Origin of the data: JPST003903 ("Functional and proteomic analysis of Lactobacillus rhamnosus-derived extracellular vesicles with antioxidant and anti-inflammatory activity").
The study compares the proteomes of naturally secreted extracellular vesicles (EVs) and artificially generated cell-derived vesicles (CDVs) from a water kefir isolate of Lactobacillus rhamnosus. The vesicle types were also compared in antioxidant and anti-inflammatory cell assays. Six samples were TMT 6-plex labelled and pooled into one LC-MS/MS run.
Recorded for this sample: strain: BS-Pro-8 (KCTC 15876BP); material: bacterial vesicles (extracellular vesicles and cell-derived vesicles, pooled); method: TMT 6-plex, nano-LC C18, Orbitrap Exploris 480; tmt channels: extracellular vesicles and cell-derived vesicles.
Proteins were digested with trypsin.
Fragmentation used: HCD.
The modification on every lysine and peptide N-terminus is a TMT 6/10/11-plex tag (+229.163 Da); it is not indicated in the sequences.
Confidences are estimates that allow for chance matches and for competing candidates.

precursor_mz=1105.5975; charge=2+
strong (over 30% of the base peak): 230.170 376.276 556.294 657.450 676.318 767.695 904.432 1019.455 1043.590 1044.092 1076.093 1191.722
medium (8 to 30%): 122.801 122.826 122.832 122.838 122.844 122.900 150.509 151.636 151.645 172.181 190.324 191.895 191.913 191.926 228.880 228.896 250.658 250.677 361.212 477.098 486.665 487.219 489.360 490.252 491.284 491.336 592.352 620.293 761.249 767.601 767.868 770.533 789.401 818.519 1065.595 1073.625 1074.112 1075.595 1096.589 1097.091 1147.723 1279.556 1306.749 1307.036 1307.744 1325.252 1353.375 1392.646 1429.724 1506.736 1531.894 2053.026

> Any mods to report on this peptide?
No reportable modification.

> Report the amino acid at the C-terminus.
Lysine, written K.

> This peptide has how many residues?
Number of residues: 15.

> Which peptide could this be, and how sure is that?
  MEADLDDPYILITDK (confidence 90%)

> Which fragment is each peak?
y1: 376.276
y3: 592.352
y5: 818.519
y8: 1191.722
y9: 1306.749
b1: 361.212
b2: 490.252
b4: 676.318
b5: 789.401
b6: 904.432
b7: 1019.455
b10: 1392.646
prec-H2O 2+: 1096.589
cleaved tag: 230.170
prec-H2O 2+ iso1: 1097.091
y9 iso1: 1307.744

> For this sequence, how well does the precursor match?
By calculation the m/z is 1105.5870, which means an error of +9.5 ppm.

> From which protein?
Chaperonin GroEL (groL, A0AAP8J127), residues 209 to 223; it is shared, with other genes numbering 1.